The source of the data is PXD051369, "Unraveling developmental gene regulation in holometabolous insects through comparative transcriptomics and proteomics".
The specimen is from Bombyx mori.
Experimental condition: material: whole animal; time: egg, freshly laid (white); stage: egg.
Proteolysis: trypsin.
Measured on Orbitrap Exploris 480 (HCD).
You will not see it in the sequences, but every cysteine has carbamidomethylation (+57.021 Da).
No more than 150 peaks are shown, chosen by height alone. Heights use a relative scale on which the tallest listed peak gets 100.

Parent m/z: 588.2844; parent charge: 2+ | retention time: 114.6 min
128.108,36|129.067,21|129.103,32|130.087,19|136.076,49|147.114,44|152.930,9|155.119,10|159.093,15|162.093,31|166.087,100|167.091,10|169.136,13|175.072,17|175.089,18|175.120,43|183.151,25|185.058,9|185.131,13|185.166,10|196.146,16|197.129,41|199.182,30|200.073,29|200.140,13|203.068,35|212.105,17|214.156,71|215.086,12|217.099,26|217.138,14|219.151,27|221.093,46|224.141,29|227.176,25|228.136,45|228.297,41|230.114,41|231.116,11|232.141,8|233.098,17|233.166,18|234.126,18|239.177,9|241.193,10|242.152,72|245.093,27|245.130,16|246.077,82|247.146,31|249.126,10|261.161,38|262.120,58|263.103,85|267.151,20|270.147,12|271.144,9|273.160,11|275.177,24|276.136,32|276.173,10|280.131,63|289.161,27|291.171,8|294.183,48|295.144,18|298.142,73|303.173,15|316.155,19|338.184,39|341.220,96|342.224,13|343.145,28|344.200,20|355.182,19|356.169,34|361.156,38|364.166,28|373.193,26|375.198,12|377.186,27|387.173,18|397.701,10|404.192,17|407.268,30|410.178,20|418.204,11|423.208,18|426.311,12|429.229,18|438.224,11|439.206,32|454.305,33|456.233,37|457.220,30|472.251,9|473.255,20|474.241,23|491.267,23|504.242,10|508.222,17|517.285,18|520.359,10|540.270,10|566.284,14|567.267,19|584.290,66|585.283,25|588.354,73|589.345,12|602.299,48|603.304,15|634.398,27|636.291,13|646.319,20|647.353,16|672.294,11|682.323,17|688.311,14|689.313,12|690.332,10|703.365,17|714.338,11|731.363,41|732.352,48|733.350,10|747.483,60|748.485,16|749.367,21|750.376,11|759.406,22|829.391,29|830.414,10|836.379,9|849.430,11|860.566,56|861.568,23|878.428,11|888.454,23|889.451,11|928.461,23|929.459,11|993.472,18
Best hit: QIMTQFFNF
Conf.: high, 99%
Theoretical neutral mass: 1174.5481 Da; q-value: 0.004; Measured neutral mass: 1174.554 Da; Cleavage: one end was not made by the enzyme; Stretches of unproven order: Q1-I2
Assignments: 166.087 -> y1, 167.091 -> y1 isotope, 214.156 -> a2, 224.141 -> b2-H2O, 242.152 -> b2, 262.120 -> y2-H2O, 263.103 -> y2-NH3, 280.131 -> y2, 343.145 -> internal MTQ-H2O, 355.182 -> b3-H2O, 356.169 -> b3-NH3, 361.156 -> internal MTQ, 373.193 -> b3, 377.186 -> internal TQF, 410.178 -> y3-NH3, 423.208 -> internal QFF, 456.233 -> b4-H2O, 474.241 -> b4, 508.222 -> internal MTQF, 584.290 -> b5-H2O, 602.299 -> b5, 603.304 -> b5 isotope, 731.363 -> b6-H2O, 749.367 -> b6, 750.376 -> b6 isotope, 878.428 -> b7-H2O